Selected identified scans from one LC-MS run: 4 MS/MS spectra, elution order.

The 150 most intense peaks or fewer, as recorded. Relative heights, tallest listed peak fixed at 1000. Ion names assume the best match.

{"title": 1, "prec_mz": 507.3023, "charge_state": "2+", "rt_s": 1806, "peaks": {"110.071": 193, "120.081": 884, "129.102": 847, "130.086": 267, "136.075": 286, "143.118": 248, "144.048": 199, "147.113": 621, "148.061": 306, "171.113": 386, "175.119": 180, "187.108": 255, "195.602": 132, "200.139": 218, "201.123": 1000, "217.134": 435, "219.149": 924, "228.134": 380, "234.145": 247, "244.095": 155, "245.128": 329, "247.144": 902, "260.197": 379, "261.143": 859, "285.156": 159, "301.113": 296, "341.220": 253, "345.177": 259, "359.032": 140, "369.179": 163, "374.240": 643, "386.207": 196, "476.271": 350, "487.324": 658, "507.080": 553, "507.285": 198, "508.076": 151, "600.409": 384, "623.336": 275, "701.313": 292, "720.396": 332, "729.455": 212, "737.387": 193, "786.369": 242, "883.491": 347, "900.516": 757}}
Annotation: y1-H2O (129.102); y1-NH3 (130.086); a2 (143.118); y1 (147.113); b2 (171.113); y2 (260.197); b3 (285.156); int(GNE) (301.113); int(IIN) (341.220); y3 (374.240); y4 (487.324); y5 (600.409); b6-NH3 (623.336); y6 (729.455); b7-NH3 (737.387); y8-NH3 (883.491); y8 (900.516)
Peptide: LGNEIINIK
Probability: 99%
Runners-up: none in contention
Mods: none
Explained intensity: 39%

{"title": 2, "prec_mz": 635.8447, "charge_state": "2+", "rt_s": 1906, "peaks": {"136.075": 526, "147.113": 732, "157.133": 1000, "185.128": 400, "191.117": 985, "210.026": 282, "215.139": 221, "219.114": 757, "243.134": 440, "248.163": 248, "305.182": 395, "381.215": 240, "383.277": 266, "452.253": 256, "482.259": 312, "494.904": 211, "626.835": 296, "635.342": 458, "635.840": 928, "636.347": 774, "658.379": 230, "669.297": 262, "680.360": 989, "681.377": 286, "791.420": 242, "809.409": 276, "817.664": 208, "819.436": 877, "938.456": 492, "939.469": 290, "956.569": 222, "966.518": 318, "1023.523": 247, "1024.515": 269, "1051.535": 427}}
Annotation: immonium Y (136.075); y1 (147.113); y2 (248.163); y3 (305.182); y4 (452.253); prec-H2O²⁺ (626.835); prec²⁺ (635.840); prec²⁺ isotope (636.347); b7 (819.436); b8 (966.518); b9 (1023.523)
Peptide: ASYRDLLFGTK
Probability: 90%
Runners-up: none in contention
Mods: none
Explained intensity: 36%

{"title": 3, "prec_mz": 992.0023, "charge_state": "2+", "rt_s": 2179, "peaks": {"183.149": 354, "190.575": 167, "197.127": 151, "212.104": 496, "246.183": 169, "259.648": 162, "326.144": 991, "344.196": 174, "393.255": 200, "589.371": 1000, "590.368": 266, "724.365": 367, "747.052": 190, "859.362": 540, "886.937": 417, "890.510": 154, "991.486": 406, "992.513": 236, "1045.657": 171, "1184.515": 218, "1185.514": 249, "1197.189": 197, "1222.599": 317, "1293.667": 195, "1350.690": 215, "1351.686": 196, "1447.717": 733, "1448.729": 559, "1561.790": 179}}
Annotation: a2 (183.149); int(PN) (212.104); y2 (246.183); y3 (393.255); y5 (589.371); y14²⁺ (724.365); y17²⁺ (886.937); y11 (1222.599); y12 (1293.667); y13 (1350.690); y13 isotope (1351.686); y14 (1447.717); y14 isotope (1448.729); y15 (1561.790)
Peptide: PIPNNPGAGENAFDPVFVK
Probability: 99%
Runners-up: none in contention
Mods: none
Explained intensity: 56%

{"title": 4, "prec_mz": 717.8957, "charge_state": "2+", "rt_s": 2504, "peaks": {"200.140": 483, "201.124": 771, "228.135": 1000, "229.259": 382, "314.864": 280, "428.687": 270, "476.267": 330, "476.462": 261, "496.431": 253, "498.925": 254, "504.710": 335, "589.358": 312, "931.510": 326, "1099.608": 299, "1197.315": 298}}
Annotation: a2 (200.140); int(IS) (201.124); b2 (228.135); y4 (476.267); y5 (589.358); y8 (931.510)
Peptide: INIYDNIISEIK
Probability: 90%
Runners-up: none in contention
Mods: none
Explained intensity: 55%

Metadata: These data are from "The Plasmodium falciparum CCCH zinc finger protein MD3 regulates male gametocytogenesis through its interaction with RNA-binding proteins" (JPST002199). The sample: organism: Plasmodium falciparum. Peptides were produced with trypsin as the protease. These are HCD spectra.